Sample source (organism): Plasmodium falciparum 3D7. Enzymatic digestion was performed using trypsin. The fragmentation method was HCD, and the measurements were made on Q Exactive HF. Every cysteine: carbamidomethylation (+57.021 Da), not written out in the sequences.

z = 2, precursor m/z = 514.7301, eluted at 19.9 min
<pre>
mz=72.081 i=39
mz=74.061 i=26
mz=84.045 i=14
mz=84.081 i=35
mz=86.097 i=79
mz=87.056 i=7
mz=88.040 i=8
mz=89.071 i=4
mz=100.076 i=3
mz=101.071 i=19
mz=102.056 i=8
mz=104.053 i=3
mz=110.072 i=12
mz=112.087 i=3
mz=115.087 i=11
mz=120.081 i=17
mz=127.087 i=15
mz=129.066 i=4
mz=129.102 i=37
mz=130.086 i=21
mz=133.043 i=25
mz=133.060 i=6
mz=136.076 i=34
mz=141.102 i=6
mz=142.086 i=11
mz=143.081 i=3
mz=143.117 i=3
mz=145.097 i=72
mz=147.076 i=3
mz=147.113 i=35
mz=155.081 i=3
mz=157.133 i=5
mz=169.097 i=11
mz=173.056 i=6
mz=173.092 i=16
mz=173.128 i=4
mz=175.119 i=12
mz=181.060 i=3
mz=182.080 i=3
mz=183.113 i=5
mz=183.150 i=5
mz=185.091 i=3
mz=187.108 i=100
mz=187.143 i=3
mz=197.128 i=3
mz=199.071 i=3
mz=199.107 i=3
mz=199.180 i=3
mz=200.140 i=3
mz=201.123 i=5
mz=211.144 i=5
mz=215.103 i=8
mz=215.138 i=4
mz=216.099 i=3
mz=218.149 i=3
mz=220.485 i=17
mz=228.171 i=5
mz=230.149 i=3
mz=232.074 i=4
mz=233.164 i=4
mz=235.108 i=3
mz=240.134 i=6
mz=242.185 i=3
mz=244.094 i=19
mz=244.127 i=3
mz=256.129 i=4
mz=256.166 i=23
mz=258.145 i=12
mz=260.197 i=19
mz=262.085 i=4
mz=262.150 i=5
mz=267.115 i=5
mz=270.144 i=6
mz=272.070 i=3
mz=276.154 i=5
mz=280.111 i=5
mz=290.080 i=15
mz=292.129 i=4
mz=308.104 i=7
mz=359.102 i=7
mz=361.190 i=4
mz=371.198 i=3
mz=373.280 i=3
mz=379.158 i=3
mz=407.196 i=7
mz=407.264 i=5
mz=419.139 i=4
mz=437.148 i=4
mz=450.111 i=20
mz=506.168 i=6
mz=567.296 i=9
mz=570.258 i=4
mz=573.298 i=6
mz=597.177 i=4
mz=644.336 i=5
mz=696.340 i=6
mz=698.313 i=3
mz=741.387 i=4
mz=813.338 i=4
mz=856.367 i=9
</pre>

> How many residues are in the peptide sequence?
A total of 8 residues.

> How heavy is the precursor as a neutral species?
By the relation M = (m/z − 1.00728) × 2, M is 1027.446 Da.

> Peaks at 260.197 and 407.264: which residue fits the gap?
It works out to 147.067, which fits phenylalanine (F) (residue mass 147.068).

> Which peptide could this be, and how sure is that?
1. TACECFIK 99%

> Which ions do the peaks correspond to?
74.061 → a1
84.045 → imm(E-H2O)
84.081 → imm(K-NH3)
86.097 → imm(L/I)
102.056 → imm(E)
120.081 → imm(F)
129.102 → y1-H2O
130.086 → y1-NH3
133.043 → imm(C(cam))
145.097 → a2
147.113 → y1
155.081 → b2-H2O
173.092 → b2
242.185 → y2-H2O
260.197 → y2
407.264 → y3
419.139 → internal ECF-H2O
437.148 → internal ECF
450.111 → internal CEC
567.296 → y4
597.177 → internal CECF
696.340 → y5
856.367 → y6